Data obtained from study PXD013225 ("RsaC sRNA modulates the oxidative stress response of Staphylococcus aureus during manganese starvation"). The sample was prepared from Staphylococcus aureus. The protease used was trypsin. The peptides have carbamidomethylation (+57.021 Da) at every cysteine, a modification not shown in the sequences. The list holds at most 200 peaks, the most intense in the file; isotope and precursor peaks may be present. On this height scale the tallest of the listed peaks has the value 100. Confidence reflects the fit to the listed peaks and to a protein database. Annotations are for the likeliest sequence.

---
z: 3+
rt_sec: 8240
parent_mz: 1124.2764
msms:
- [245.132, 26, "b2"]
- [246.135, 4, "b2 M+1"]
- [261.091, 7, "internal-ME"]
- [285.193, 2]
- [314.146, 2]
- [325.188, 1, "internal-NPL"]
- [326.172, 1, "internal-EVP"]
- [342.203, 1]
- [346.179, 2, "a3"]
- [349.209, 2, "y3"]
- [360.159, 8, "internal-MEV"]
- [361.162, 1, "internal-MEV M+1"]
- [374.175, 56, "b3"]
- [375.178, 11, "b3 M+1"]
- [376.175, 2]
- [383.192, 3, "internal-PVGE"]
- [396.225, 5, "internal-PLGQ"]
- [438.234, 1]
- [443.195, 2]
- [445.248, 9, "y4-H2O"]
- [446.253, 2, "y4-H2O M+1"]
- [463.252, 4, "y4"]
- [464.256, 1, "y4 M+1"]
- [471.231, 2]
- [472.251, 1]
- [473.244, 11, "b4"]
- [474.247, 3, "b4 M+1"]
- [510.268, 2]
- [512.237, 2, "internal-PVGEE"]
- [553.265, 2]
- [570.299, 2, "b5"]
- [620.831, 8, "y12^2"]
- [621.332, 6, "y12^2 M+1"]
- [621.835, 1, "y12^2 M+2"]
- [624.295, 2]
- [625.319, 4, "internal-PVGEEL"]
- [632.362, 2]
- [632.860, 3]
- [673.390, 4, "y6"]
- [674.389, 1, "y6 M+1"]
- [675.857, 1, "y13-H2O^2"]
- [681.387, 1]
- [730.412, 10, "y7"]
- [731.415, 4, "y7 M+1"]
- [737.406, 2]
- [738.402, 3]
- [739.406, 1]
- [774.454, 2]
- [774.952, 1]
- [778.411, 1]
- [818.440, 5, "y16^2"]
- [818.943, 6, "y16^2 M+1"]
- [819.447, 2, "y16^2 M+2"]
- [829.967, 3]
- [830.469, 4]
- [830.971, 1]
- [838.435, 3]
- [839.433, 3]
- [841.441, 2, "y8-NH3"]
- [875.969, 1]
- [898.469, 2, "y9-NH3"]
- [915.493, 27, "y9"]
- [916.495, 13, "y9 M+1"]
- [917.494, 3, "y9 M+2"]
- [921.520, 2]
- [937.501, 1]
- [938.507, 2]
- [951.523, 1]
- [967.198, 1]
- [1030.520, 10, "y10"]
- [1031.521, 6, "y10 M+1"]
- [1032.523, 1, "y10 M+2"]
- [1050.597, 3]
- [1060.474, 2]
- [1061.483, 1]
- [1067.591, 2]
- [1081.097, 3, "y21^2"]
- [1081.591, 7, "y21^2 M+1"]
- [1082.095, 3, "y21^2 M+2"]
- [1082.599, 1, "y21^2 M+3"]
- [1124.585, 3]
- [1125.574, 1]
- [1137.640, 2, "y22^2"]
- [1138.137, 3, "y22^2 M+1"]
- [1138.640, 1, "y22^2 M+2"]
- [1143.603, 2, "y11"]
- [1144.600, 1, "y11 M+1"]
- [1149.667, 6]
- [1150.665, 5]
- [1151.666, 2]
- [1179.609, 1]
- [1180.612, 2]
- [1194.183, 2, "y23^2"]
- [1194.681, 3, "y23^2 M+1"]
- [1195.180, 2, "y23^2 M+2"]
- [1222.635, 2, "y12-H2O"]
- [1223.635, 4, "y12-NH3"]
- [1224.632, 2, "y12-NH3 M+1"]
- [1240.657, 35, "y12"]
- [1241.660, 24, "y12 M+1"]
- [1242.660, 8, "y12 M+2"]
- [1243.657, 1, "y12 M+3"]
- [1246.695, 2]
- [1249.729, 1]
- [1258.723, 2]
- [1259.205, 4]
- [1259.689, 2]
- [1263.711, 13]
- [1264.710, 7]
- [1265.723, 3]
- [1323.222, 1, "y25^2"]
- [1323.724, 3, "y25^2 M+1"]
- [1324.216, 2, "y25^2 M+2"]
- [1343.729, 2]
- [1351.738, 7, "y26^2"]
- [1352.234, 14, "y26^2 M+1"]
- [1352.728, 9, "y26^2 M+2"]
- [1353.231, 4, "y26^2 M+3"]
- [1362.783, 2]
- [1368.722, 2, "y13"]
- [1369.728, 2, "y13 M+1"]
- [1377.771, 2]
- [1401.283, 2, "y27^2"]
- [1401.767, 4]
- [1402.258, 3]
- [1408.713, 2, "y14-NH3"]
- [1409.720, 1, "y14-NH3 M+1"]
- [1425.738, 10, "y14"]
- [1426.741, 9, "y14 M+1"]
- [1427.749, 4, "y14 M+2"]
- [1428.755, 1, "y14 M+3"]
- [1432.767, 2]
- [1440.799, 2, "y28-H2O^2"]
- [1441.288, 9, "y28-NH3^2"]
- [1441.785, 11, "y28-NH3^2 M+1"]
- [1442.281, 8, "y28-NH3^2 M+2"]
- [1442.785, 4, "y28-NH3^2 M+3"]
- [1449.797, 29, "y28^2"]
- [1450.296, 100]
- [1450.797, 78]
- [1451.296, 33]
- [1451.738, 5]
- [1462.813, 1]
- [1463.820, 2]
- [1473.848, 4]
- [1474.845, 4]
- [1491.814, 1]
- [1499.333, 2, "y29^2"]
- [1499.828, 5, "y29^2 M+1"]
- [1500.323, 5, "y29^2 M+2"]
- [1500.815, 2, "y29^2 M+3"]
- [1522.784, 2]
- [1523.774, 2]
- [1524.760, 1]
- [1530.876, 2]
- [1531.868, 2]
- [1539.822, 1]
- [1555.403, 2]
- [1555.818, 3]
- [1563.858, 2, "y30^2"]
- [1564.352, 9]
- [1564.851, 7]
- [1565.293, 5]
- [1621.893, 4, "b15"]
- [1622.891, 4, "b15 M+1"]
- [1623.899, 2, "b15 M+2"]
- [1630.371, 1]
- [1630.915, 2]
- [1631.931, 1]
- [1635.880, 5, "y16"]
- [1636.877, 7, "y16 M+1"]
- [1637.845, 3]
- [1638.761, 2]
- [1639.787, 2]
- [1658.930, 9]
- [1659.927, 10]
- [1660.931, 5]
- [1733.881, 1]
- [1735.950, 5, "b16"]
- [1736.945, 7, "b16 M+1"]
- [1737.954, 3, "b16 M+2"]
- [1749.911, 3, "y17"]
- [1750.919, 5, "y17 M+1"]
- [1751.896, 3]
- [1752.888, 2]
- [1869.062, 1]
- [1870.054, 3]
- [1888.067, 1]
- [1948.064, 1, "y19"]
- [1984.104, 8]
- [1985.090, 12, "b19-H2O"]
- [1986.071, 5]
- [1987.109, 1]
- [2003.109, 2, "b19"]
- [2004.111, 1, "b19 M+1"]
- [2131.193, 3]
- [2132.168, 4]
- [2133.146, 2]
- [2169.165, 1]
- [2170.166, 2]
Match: IMEVPVGEELIGRVVNPLGQPIDGQGPINTTK, confident
PTMs: none | Chemical formula: C148H248N40O47S | Calculated monoisotopic mass: 3369.7966 Da | Matched intensity: 56% | From protein: ATP synthase subunit alpha (atpA, P63675) | Protein's organism: Staphylococcus aureus